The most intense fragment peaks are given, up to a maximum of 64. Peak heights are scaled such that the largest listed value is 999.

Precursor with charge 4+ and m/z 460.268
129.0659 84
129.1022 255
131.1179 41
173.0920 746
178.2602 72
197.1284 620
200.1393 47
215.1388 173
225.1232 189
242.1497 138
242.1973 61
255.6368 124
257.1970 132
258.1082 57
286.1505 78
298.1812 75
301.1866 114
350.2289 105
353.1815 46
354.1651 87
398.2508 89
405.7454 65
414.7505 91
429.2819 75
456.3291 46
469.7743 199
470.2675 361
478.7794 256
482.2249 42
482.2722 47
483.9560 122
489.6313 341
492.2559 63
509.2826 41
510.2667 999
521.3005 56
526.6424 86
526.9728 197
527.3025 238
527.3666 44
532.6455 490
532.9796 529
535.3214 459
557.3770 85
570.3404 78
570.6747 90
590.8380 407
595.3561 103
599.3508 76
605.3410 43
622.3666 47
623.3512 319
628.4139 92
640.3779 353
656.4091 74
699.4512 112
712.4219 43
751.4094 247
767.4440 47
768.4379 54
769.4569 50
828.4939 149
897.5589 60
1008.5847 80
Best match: ELERIQIQEAAKKKPG
Estimated probability: 99%
Other candidates: none in contention
Mods: none; Chemical formula: C80H140N24O25; Monoisotopic mass: 1837.0421 Da; Share of listed intensity explained: 71%; Species: Homo sapiens; Order not fixed by the main ion series: R4-I5, P15-G16
Explained peaks:
* 173.0920 = y2
* 200.1393 = internal AK
* 215.1388 = a2
* 225.1232 = b2-H2O
* 242.1497 = internal IQ
* 255.6368 = b4-H2O++
* 257.1970 = internal KK
* 258.1082 = internal QE
* 286.1505 = internal ER
* 301.1866 = y3
* 350.2289 = y7++
* 354.1651 = b3-H2O
* 398.2508 = internal RIQ
* 405.7454 = y8-H2O++
* 414.7505 = y8++
* 429.2819 = y4
* 456.3291 = internal AKKK
* 469.7743 = y9-H2O++
* 470.2675 = y9-NH3++
* 478.7794 = y9++
* 489.6313 = y13+++
* 510.2667 = b4-H2O
* 532.6455 = y14+++
* 532.9796 = y14+++ iso1
* 535.3214 = y10++
* 557.3770 = y5
* 570.3404 = y15+++
* 570.6747 = y15+++ iso1
* 590.8380 = y11-NH3++
* 599.3508 = y11++
* 623.3512 = b5-H2O
* 628.4139 = y6
* 699.4512 = y7
* 751.4094 = b6-H2O
* 828.4939 = y8

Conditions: Material from Homo sapiens was analysed. Note that the peptides were measured with no protease digestion. How were the spectra acquired? On Orbitrap Fusion Lumos, using HCD.